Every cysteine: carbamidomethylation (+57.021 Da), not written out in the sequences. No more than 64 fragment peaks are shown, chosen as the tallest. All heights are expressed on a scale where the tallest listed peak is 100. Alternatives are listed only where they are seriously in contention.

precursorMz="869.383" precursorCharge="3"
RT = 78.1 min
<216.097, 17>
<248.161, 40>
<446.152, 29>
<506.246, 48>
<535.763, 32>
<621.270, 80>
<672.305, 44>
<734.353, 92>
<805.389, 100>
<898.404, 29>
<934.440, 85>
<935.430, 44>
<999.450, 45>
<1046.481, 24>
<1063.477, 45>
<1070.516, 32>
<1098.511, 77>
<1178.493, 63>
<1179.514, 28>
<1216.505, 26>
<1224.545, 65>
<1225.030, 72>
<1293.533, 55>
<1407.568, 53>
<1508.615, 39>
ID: ASN(deam)GNARPETVTNDDEEALDEETK
Assignment confidence: leaning
Alternatives: ASNGN(deam)ARPETVTNDDEEALDEETK, doubtful
Taxon: Homo sapiens
Annotated peaks (best match): 216.097 -> internal TN | 248.161 -> y2 | 446.152 -> internal TNDD | 506.246 -> y4 | 621.270 -> y5 | 672.305 -> b7 | 734.353 -> y6 | 805.389 -> y7 | 898.404 -> b9 | 934.440 -> y8 | 999.450 -> b10 | 1063.477 -> y9 | 1070.516 -> a11 | 1098.511 -> b11 | 1178.493 -> y10 | 1224.545 -> y22^2 | 1293.533 -> y11 | 1407.568 -> y12 | 1508.615 -> y13

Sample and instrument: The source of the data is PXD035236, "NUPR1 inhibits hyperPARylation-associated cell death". The sample was sourced from Homo sapiens. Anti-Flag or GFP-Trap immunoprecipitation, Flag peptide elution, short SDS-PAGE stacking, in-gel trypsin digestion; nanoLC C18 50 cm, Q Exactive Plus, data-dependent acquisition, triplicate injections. The sample: strain: MiaPaCa-2; material: cell lysate immunoprecipitate; genotype: Flag-NUPR1 overexpression; treatment: glucose starvation; time: 24 h; extract: anti-Flag immunoprecipitation. The protease here was trypsin. Data were collected with HCD fragmentation on Q Exactive Plus.